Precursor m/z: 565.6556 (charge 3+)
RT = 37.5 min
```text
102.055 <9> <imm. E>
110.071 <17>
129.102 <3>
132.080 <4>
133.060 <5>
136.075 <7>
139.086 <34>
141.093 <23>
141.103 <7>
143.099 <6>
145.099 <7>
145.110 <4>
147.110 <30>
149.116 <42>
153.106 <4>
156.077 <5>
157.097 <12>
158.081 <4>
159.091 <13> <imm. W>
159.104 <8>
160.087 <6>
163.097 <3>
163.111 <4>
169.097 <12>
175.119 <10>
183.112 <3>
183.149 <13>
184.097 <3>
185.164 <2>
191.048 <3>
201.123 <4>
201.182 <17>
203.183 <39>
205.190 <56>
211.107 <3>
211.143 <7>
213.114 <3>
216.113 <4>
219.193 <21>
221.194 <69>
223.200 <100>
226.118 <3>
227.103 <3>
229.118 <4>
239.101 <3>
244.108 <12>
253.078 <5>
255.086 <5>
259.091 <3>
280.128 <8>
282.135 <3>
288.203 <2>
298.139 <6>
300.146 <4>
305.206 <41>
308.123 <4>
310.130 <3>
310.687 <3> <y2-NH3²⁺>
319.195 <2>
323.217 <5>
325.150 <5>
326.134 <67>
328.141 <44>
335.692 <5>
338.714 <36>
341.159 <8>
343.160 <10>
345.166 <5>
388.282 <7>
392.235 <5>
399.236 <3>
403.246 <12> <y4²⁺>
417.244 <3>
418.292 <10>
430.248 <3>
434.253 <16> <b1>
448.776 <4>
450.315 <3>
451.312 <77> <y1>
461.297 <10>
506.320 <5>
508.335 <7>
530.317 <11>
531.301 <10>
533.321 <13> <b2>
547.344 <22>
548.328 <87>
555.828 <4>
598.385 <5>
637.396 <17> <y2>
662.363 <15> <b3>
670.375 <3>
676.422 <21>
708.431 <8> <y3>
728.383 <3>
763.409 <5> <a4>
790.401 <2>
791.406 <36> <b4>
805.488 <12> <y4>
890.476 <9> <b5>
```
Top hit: (+304.21)-EVEEVPAWK(+304.21), confident
Mass error: -3.0 ppm; Precursor neutral mass: 1693.945 Da

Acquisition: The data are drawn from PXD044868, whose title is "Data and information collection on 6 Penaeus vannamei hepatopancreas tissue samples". The sample was taken from Penaeus vannamei. The protease used was trypsin. The spectra were recorded on Q Exactive HF.